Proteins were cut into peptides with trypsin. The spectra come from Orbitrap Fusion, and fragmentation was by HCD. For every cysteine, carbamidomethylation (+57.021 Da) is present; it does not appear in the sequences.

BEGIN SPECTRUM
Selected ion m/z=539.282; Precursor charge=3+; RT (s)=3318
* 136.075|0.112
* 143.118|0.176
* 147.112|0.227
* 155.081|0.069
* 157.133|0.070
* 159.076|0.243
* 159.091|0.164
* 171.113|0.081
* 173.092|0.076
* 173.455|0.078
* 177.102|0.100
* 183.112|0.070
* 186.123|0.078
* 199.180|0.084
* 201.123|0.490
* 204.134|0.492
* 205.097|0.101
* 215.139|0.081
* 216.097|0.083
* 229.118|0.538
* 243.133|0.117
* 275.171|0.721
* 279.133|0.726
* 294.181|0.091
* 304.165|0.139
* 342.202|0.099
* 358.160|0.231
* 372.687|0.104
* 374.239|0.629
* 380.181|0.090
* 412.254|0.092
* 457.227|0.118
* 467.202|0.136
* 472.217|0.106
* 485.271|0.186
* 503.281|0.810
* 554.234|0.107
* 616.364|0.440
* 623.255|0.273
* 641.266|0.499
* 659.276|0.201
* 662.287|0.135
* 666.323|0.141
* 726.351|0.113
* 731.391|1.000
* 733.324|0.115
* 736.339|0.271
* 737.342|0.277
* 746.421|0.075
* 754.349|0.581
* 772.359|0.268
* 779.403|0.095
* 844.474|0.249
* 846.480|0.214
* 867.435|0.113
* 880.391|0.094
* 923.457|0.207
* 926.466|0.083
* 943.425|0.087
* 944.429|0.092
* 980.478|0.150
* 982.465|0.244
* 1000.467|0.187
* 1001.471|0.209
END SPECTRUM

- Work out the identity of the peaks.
  147.112	y1 +K
204.134	y2 +G
275.171	y3 +A
374.239	y4 +V
503.281	y5 +E
616.364	y6 +I
731.391	y7 +D
844.474	y8 +L
659.276	b6
772.359	b7 +I
1000.467	b9 +LD
186.123	y2-H2O
485.271	y5-H2O
467.202	b4-H2O
554.234	b5-H2O
641.266	b6-H2O
754.349	b7-H2O
867.435	b8-H2O
982.465	b9-H2O
173.092	a2
143.118	internal-VA-CO
171.113	internal-VA
183.112	internal-SI-H2O
201.123	internal-SI
215.139	internal-IE-CO
229.118	internal-LD
243.133	internal-IE
342.202	internal-ILD
358.160	internal-DIE
457.227	internal-DIEV
1001.471	b9 isotope

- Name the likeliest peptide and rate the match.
  * EAFHSSILDIEVAGK [very strong]

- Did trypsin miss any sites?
  Missed cleavages: none.

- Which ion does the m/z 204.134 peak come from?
  m/z 204.134 is y2: the last 2 residues (GK), charge 1+.

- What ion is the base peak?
  Ion: y7. m/z: 731.391. Corresponds to the last 7 residues (DIEVAGK), charge 1+.